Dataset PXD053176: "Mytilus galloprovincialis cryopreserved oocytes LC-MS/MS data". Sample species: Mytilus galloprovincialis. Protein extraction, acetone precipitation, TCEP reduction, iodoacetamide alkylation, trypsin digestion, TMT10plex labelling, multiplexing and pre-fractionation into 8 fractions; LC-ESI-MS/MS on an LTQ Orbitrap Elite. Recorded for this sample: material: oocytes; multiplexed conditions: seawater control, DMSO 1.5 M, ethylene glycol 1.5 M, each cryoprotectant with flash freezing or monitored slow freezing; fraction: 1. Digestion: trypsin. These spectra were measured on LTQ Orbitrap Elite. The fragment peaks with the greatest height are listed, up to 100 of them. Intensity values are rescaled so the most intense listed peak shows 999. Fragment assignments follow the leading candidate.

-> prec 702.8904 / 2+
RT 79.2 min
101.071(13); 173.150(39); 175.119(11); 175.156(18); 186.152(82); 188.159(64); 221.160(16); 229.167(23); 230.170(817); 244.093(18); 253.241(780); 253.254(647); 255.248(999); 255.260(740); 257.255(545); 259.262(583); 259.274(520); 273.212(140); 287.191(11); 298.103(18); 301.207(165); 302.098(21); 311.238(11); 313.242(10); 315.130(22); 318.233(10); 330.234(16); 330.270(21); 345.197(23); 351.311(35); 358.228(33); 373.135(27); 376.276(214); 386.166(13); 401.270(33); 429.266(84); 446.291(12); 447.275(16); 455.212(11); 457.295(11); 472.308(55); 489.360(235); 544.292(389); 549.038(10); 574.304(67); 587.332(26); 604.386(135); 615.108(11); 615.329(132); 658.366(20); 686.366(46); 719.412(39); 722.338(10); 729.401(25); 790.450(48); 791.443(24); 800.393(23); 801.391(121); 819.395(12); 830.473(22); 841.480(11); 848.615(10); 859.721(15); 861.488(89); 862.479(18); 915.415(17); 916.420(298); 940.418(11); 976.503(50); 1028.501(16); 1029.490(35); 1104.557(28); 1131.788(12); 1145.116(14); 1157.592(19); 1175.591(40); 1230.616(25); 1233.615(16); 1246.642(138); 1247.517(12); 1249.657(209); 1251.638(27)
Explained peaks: 376.276 (y1); 489.360 (y2); 604.386 (y3); 719.412 (y4); 790.450 (y5); 861.488 (y6); 301.207 (b1); 429.266 (b2); 544.292 (b3); 615.329 (b4); 686.366 (b5); 801.391 (b6); 916.420 (b7); 273.212 (a1); 401.270 (a2); 587.332 (a4); 302.098 (int(ADD)); 315.130 (int(QDA)); 373.135 (int(DAAD)); 386.166 (int(QDAA)); 101.071 (imm Q); 230.170 (whole tag)
Peptide call: (+229.16)-AQDAADDIK(+229.16) [0.99]
Molecular formula: C54[13C]8H103N13[15N]2O21
Monoisotopic mass: 1403.7662 Da
Precursor mass error: +0.0 ppm
Intensity explained: 33%
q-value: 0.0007
From protein: Retinol dehydrogenase 12 (MGAL_10B002175, A0A8B6HF02)
Neutral mass: 1403.766 Da